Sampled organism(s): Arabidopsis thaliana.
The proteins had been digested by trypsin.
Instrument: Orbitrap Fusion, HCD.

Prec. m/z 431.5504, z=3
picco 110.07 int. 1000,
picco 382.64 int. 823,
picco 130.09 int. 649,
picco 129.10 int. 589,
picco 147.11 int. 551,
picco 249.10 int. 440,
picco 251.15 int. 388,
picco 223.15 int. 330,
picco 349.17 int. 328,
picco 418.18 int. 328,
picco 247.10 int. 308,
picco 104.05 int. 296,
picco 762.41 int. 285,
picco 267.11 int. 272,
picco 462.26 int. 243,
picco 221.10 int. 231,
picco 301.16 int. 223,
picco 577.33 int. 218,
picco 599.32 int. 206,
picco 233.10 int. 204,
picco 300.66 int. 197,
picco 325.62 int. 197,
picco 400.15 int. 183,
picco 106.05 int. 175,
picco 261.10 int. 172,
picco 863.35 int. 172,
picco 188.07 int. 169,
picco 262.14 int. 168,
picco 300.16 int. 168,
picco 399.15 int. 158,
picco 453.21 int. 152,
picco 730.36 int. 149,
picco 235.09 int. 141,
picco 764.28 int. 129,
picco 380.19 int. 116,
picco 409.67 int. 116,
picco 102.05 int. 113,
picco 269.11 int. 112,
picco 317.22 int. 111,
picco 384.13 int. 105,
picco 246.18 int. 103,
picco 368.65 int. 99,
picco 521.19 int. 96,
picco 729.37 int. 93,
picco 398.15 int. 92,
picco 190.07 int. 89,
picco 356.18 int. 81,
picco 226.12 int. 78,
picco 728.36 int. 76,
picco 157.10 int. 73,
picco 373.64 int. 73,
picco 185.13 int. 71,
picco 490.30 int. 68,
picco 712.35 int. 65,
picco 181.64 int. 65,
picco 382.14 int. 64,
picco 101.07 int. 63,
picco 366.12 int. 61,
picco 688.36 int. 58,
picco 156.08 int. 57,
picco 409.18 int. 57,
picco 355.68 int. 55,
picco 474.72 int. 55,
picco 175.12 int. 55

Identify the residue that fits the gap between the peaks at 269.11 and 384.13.
Difference 115.02, in line with aspartate (D) (residue mass 115.03).

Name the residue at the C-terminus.
K, that is, lysine.

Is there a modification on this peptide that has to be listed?
Modifications to report: none.

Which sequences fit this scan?
HMDHENVIAVK - near certain

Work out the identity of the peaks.
102.05 Imm-E, 104.05 Imm-M, 110.07 Imm-H, 129.10 y1-18, 130.09 y1-17, 147.11 y1, 246.18 y2, 261.10 b4^2, 269.11 b2, 317.22 y3, 325.62 b5^2, 366.12 b3-18, 373.64 b6-18^2, 382.14 internal DHE, 382.64 b6^2, 384.13 b3, 521.19 b4, 764.28 b6, 863.35 b7

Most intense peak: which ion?
The peak at m/z 110.07 is the ion Imm-H, which here means the immonium ion of histidine.

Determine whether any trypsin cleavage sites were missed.
None were missed.

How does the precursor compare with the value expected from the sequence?
The theoretical value, m/z 431.5520, yields a relative error of -3.8 ppm.

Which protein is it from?
Mitogen-activated protein kinase 4 (MPK4, Q39024), residues 96 to 106; number of other genes with the same peptide: 2.